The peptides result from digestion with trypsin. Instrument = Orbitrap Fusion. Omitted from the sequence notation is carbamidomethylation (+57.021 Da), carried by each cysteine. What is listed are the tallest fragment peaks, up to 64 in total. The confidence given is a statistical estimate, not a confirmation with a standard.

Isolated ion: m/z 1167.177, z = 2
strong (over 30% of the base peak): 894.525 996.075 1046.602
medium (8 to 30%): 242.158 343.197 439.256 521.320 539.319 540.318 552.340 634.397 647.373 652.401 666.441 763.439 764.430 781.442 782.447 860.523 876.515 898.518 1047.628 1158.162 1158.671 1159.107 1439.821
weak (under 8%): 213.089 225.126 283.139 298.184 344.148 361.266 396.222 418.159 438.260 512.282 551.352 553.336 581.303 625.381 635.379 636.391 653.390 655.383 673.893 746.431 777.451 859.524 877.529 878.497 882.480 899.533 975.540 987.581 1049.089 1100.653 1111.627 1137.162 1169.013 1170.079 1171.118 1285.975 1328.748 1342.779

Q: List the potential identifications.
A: LQTPVLEIPQNIQIVSAQTLK
ID confidence: 0.99

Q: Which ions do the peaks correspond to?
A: 225.126 b2-NH3 | 343.197 b3 | 439.256 int. PVLE | 539.319 b5 | 552.340 int. PVLEI | 581.303 int. PQNIQ | 634.397 b6-H2O | 635.379 b6-NH3 | 647.373 y6 | 652.401 b6 | 746.431 y7 | 763.439 b7-H2O | 781.442 b7 | 859.524 y8 | 876.515 b8-H2O | 894.525 b8 | 987.581 y9 | 996.075 y18²⁺ | 1046.602 y19²⁺ | 1100.653 y10 | 1158.162 precursor-H2O²⁺ | 1158.671 precursor-NH3²⁺ | 1328.748 b12-H2O | 1342.779 y12 | 1439.821 y13

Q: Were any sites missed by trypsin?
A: Missed sites: 0.

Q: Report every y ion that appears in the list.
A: y6, y7, y8, y9, y10, y12, y13, y18 and y19.

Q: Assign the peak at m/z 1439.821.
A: For m/z 1439.821, the assignment is y13: the last 13 residues (PQNIQIVSAQTLK), charge 1+.